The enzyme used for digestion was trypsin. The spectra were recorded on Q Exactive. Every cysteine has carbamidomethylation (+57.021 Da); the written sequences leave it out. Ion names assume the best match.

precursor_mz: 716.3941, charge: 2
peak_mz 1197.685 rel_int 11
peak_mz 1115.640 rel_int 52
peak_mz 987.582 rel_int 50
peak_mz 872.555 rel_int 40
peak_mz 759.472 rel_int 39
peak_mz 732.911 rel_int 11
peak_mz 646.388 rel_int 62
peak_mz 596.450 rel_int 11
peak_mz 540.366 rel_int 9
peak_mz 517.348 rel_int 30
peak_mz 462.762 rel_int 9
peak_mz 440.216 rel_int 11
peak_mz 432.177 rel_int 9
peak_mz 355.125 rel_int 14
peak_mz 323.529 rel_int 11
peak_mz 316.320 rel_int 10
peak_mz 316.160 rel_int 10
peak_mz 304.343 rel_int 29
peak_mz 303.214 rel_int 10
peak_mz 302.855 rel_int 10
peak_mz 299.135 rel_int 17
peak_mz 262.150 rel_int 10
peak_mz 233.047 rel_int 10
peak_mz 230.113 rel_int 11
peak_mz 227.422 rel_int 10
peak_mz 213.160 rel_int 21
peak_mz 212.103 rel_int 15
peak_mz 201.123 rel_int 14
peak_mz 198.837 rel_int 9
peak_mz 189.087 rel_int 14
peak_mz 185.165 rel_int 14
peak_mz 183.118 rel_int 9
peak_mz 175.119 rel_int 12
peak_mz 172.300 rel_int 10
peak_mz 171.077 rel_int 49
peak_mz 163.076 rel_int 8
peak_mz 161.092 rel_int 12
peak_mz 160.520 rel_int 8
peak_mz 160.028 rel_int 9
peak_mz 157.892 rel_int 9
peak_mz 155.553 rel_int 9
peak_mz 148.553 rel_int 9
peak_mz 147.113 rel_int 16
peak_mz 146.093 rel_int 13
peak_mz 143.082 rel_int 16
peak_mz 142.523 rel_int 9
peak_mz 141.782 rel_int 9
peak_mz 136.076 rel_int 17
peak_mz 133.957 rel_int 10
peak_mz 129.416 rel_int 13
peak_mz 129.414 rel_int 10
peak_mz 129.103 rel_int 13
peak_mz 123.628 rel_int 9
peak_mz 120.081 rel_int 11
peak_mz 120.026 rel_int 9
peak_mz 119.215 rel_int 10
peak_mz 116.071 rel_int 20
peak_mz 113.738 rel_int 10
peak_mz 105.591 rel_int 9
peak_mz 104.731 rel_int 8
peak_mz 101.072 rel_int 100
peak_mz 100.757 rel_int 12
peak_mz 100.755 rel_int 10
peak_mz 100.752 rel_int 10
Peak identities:
101.07,imm Q
129.10,y(1)-H2O
147.11,y(1)
161.09,a(2)
171.08,b(2)-H2O
189.09,b(2)
299.14,b(3)-H2O
303.21,y(2)
517.35,y(4)
646.39,y(5)
759.47,y(6)
872.56,y(7)
987.58,y(8)
1115.64,y(9)
Ranked matches: {"STQQDLIETIRK": "99%"}
Modified residues: none
Elemental formula: C60H106N18O22
Monoisotopic mass: 1430.7729 Da
Error: +0.5 ppm
Bond coverage: 9 of 11
Neutral mass: 1430.774 Da
Residues whose order the peaks leave open: S1-T2, T9-I10